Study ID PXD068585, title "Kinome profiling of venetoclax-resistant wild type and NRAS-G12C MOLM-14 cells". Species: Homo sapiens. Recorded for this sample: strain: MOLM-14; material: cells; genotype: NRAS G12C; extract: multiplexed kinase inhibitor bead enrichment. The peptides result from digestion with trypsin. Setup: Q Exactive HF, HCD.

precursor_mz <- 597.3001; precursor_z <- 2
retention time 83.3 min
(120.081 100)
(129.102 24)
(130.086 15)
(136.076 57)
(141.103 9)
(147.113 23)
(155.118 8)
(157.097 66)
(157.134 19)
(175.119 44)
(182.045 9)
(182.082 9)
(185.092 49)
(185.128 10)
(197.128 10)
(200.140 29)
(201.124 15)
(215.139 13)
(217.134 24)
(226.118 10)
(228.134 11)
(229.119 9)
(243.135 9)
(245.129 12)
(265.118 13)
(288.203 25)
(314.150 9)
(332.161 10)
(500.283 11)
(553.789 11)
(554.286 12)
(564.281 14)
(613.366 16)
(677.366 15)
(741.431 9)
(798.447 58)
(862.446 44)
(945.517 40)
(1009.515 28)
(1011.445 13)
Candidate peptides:
1) SPFGQIM[Oxidation]EIR: very high, 99%
Modifications: oxidation on M7 | Calculated monoisotopic mass: 1192.5910 Da | Precursor error: -4.5 ppm | Share of listed intensity explained: 68% | Bond coverage: 7 of 9 | Residues the ladder does not order: G4-Q5, M7-E8
Ions assigned: imm. F 120.081 | a(2) 157.097 | y(1) 175.119 | b(2) 185.092 | internal EI-CO 215.139 | internal PF-CO 217.134 | internal EI 243.135 | internal PF 245.129 | y(2) 288.203 | b(3)-H2O 314.150 | b(3) 332.161 | y(4)-CH4SO 500.283 | y(9)++ 553.789 | y(9)++ isotope 554.286 | y(4) 564.281 | y(5)-CH4SO 613.366 | y(5) 677.366 | y(6)-CH4SO 741.431 | y(7)-CH4SO 798.447 | y(7) 862.446 | y(8)-CH4SO 945.517 | y(8) 1009.515